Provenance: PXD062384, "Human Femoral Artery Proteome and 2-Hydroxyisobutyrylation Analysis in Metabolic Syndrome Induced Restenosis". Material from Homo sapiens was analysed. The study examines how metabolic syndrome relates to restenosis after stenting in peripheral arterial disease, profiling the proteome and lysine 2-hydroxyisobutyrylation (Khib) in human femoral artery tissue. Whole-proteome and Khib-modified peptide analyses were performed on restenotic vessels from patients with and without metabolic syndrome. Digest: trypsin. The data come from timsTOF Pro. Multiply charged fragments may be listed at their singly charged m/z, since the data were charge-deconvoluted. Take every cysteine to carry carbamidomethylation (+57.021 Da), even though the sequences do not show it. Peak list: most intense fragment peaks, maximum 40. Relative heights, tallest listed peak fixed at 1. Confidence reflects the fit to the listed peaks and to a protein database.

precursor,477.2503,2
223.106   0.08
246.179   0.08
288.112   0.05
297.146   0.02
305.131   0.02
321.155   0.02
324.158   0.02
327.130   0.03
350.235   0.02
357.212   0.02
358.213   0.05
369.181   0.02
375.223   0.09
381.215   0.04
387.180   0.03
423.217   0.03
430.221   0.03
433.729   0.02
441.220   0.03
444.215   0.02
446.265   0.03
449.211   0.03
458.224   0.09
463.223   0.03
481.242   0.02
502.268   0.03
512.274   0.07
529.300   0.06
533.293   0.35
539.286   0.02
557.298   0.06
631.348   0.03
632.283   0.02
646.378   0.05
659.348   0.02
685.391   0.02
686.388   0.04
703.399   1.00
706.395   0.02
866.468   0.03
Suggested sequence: SYGLSAEVK
Confidence: 0.99
Modified residues: none | Calculated monoisotopic mass: 952.4866 Da | Explained intensity: 65% | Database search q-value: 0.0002 | Observed mass: 952.486 Da | Specificity: one end was not made by the enzyme | Residues the ladder does not order: V8-K9
Fragment annotation:
223.106   0.08 "a2"
246.179   0.08 "y2"
288.112   0.05 "?"
297.146   0.02 "?"
305.131   0.02 "?"
321.155   0.02 "?"
324.158   0.02 "?"
327.130   0.03 "?"
350.235   0.02 "?"
357.212   0.02 "y3-H2O"
358.213   0.05 "?"
369.181   0.02 "?"
375.223   0.09 "y3"
381.215   0.04 "?"
387.180   0.03 "?"
423.217   0.03 "?"
430.221   0.03 "?"
433.729   0.02 "y8(2+)"
441.220   0.03 "?"
444.215   0.02 "?"
446.265   0.03 "y4"
449.211   0.03 "?"
458.224   0.09 "?"
463.223   0.03 "?"
481.242   0.02 "?"
502.268   0.03 "?"
512.274   0.07 "?"
529.300   0.06 "?"
533.293   0.35 "y5"
539.286   0.02 "?"
557.298   0.06 "?"
631.348   0.03 "?"
632.283   0.02 "?"
646.378   0.05 "y6"
659.348   0.02 "?"
685.391   0.02 "y7-H2O"
686.388   0.04 "?"
703.399   1.00 "y7"
706.395   0.02 "?"
866.468   0.03 "y8"